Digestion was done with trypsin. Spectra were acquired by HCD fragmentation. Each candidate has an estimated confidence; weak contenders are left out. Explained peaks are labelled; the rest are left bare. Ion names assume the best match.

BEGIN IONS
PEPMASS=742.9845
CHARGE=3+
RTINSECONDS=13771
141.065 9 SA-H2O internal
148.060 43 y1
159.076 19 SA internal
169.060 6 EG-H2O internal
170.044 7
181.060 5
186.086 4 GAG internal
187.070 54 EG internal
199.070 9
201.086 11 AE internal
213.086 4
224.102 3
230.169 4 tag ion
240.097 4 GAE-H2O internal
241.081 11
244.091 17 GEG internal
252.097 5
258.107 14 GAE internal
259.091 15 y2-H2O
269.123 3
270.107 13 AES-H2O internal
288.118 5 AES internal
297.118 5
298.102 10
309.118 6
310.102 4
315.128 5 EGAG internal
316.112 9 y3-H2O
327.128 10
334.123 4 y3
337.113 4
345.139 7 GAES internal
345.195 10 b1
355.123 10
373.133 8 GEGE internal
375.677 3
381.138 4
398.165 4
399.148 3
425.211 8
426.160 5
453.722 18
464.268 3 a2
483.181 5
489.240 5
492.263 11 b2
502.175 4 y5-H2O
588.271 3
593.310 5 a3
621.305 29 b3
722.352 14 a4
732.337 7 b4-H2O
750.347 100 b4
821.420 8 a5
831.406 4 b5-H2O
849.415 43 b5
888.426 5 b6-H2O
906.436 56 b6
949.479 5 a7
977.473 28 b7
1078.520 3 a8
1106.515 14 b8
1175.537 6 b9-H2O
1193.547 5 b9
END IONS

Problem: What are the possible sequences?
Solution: [+229.1629]-DFEEVGAESAEGAGEGEGEE (prob. 99%)

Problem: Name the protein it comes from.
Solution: Tubulin alpha-2 chain (TUBA2, P09205), residues 431 to 450 (shared; other genes: 2).

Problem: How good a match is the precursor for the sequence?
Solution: The theoretical m/z is 742.9835, which gives an error of +1.3 ppm.